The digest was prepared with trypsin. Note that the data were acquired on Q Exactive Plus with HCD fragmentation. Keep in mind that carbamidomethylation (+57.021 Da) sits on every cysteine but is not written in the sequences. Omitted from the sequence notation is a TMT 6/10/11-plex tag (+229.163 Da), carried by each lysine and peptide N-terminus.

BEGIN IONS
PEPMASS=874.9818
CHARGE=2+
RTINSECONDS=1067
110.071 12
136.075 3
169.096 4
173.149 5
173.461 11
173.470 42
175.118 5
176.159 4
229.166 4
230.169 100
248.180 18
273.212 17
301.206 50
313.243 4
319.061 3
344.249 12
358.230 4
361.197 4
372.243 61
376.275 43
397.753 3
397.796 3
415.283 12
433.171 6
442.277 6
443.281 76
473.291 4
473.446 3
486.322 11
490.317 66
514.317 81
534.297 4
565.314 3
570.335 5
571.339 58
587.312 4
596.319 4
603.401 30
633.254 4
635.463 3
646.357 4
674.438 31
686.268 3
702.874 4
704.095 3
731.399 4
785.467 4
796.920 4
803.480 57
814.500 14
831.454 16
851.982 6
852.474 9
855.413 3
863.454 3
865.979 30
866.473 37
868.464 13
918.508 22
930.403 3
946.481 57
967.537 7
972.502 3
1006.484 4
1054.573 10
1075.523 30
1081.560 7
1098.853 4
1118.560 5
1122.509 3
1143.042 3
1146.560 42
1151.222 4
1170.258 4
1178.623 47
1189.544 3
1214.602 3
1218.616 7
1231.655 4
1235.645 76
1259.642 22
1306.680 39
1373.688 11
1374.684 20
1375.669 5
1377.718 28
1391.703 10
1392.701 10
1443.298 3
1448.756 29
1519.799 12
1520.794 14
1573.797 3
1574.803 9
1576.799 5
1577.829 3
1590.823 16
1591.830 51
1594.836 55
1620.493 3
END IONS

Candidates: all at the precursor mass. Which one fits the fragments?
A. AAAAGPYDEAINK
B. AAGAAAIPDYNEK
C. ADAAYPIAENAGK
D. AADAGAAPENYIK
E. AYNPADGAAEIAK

Option A, AAAAGPYDEAINK. Matches among the b and y ions: 23 for A, 9 for B, 4 for C, 6 for D and 4 for E.

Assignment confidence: near certain
Interpreted peaks:
136.075,imm. Y
230.169,intact tag
273.212,a1
301.206,b1
344.249,a2
372.243,b2
376.275,y1
415.283,a3
433.171,int. GPYD
443.281,b3
473.291,y2-NH3
486.322,a4
490.317,y2
514.317,b4
571.339,b5
603.401,y3
674.438,y4
785.467,y5-H2O
803.480,y5
831.454,b7
865.979,parent-H2O++
866.473,parent-NH3++
918.508,y6
946.481,b8
1075.523,b9
1081.560,y7
1118.560,a10
1146.560,b10
1178.623,y8
1218.616,y9-NH3
1231.655,a11
1235.645,y9
1259.642,b11
1306.680,y10
1373.688,b12
1377.718,y11
1448.756,y12